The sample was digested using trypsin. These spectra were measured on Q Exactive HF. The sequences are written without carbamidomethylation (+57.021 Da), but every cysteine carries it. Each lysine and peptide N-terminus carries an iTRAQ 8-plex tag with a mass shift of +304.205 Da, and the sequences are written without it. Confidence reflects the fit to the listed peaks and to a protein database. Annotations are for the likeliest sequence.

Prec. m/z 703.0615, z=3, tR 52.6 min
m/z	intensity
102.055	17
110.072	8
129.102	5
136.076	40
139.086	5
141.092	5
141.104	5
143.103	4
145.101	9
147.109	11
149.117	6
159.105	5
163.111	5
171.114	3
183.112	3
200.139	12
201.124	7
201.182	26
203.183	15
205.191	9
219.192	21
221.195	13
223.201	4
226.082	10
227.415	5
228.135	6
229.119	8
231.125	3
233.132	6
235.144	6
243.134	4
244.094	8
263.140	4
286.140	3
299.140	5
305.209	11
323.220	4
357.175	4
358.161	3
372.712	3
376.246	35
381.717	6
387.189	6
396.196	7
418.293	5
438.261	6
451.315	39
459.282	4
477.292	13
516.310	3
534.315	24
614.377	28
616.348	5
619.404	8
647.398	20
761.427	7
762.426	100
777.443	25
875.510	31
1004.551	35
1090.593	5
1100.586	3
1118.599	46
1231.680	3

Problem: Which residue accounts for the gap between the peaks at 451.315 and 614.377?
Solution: For a gap of 163.062, the match is tyrosine (Y), with residue mass 163.063.

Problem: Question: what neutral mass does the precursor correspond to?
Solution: Computed: 2106.163 Da. Method: (m/z − 1.00728) × 3.

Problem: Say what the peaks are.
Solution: 451.315 = y1+ | 614.377 = y2+ | 777.443 = y3+ | 376.246 = b1+ | 477.292 = b2+ | 534.315 = b3+ | 647.398 = b4+ | 762.426 = b5+ | 875.510 = b6+ | 1004.551 = b7+ | 1118.599 = b8+ | 1231.680 = b9+ | 459.282 = b2-H2O+ | 516.310 = b3-H2O+ | 1100.586 = b8-H2O+ | 619.404 = a4+ | 1090.593 = a8+ | 171.114 = internal GI | 200.139 = internal NI-CO | 201.124 = internal ID-CO | 226.082 = internal EN-H2O | 228.135 = internal NI | 229.119 = internal ID | 235.144 = internal VY-CO | 243.134 = internal LE | 244.094 = internal EN | 263.140 = internal VY | 286.140 = internal GID | 357.175 = internal LEN | 358.161 = internal DLE | 102.055 = Imm-E | 136.076 = Imm-Y | 305.209 = tag ion

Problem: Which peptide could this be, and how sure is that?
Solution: ATGIDLENIVYYK
Estimated probability: 99%

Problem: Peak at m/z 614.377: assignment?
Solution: m/z 614.377 corresponds to y2+, i.e. the last 2 residues (YK), charge 1+.

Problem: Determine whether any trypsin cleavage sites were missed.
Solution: No missed sites.